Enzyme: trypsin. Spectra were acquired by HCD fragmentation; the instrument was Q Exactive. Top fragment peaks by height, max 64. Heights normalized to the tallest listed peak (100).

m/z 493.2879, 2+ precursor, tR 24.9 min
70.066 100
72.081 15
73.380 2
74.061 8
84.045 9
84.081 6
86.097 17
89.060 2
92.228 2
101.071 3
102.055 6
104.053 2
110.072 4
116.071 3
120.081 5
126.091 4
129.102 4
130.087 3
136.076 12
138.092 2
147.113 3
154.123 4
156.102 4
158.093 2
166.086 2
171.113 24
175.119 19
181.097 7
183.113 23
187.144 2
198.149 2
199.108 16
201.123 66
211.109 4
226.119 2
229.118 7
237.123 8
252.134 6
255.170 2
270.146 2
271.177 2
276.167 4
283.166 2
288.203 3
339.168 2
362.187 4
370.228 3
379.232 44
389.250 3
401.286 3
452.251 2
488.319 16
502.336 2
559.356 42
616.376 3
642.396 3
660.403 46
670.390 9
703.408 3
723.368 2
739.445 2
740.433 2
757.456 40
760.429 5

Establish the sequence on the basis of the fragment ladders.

Precursor m/z 493.2879, charge 2+, neutral mass 984.561 Da.

The y series is read from the C-terminus and starts from water plus a proton (19.018):
y1 175.119: +156.101 = R
y2 288.203: +113.084 = L/I
y3 401.286: +113.083 = L/I
y4 488.319: +87.033 = S
y5 559.356: +71.037 = A
y6 660.403: +101.047 = T
y7 757.456: +97.053 = P
What remains between the final y ion and the whole peptide (MH+)? 228.11 = a mass that would fit D + L/I, or E + V, or M + P

The steps fix <gap 228.11>PTASLLR, where a mass stands for residues that they leave open. Mass does not tell L from I, so L stands for either.

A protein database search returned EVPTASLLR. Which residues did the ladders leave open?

228.11 = EV (calculated 228.111)
Whole peptide: calculated 984.560 Da, measured 984.561.

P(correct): 99%
Assigned peaks: 70.066 Imm-P, 72.081 Imm-V, 74.061 Imm-T, 84.045 Imm-E-H2O, 86.097 Imm-L/I, 102.055 a1, 158.093 y1-NH3, 171.113 PT-CO internal, 175.119 y1, 181.097 PT-H2O internal, 199.108 PT internal, 201.123 a2, 211.109 b2-H2O, 229.118 b2, 252.134 PTA-H2O internal, 270.146 PTA internal, 271.177 y2-NH3, 288.203 y2, 370.228 y7-H2O++, 379.232 y7++, 401.286 y3, 488.319 y4, 559.356 y5, 642.396 y6-H2O, 660.403 y6, 739.445 y7-H2O, 740.433 y7-NH3, 757.456 y7